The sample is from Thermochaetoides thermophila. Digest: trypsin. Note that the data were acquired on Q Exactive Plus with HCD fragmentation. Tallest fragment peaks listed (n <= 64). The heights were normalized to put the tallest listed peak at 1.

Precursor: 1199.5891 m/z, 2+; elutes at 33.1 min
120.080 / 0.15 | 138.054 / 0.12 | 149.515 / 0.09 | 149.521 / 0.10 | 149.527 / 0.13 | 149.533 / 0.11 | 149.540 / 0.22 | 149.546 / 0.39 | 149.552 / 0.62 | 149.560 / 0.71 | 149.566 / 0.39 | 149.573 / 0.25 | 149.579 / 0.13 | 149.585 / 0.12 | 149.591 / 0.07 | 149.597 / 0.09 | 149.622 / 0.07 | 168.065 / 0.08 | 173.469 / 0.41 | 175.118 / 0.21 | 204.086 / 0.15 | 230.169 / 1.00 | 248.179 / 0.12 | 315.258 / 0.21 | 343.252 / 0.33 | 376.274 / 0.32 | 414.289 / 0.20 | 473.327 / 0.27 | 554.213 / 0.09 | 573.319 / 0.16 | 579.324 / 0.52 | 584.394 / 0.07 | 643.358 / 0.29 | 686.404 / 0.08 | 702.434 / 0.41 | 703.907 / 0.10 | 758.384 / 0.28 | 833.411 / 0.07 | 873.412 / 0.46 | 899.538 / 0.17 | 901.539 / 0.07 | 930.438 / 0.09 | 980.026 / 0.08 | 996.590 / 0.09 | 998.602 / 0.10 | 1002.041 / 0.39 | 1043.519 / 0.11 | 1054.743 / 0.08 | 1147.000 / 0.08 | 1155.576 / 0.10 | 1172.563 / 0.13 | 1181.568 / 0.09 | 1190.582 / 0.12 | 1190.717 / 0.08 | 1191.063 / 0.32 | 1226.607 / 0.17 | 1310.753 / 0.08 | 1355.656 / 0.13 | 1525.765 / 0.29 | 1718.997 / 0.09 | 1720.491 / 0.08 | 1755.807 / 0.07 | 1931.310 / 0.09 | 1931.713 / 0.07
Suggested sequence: [TMT6plex]-LANDDDGLEASFLGGDSLGFR
Confidence: firm, 99%
PTMs: a TMT 6/10/11-plex tag on the N-terminus
Chemical formula: C101[13C]4H161N26[15N]O37
Precursor error: -0.6 ppm
Bonds covered: 11 of 20
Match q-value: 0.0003
Protein: Protein CFT1 (CTHT_0058560, G0SCW0)
Protein's organism: Chaetomium thermophilum
Residues whose order the peaks leave open: N3-D4, S11-D16, S17-F20
Fragment matches:
120.080 / 0.15 "imm F" | 138.054 / 0.12 "?" | 149.515 / 0.09 "?" | 149.521 / 0.10 "?" | 149.527 / 0.13 "?" | 149.533 / 0.11 "?" | 149.540 / 0.22 "?" | 149.546 / 0.39 "?" | 149.552 / 0.62 "?" | 149.560 / 0.71 "?" | 149.566 / 0.39 "?" | 149.573 / 0.25 "?" | 149.579 / 0.13 "?" | 149.585 / 0.12 "?" | 149.591 / 0.07 "?" | 149.597 / 0.09 "?" | 149.622 / 0.07 "?" | 168.065 / 0.08 "?" | 173.469 / 0.41 "?" | 175.118 / 0.21 "y1" | 204.086 / 0.15 "?" | 230.169 / 1.00 "whole tag" | 248.179 / 0.12 "?" | 315.258 / 0.21 "a1" | 343.252 / 0.33 "b1" | 376.274 / 0.32 "?" | 414.289 / 0.20 "b2" | 473.327 / 0.27 "?" | 554.213 / 0.09 "?" | 573.319 / 0.16 "?" | 579.324 / 0.52 "y5" | 584.394 / 0.07 "?" | 643.358 / 0.29 "b4" | 686.404 / 0.08 "?" | 702.434 / 0.41 "?" | 703.907 / 0.10 "?" | 758.384 / 0.28 "b5" | 833.411 / 0.07 "?" | 873.412 / 0.46 "b6" | 899.538 / 0.17 "?" | 901.539 / 0.07 "?" | 930.438 / 0.09 "b7" | 980.026 / 0.08 "?" | 996.590 / 0.09 "?" | 998.602 / 0.10 "?" | 1002.041 / 0.39 "?" | 1043.519 / 0.11 "b8" | 1054.743 / 0.08 "?" | 1147.000 / 0.08 "?" | 1155.576 / 0.10 "y11" | 1172.563 / 0.13 "b9" | 1181.568 / 0.09 "?" | 1190.582 / 0.12 "parent-H2O 2+" | 1190.717 / 0.08 "?" | 1191.063 / 0.32 "parent-NH3 2+" | 1226.607 / 0.17 "y12" | 1310.753 / 0.08 "?" | 1355.656 / 0.13 "y13" | 1525.765 / 0.29 "y15" | 1718.997 / 0.09 "?" | 1720.491 / 0.08 "?" | 1755.807 / 0.07 "y17" | 1931.310 / 0.09 "?" | 1931.713 / 0.07 "?"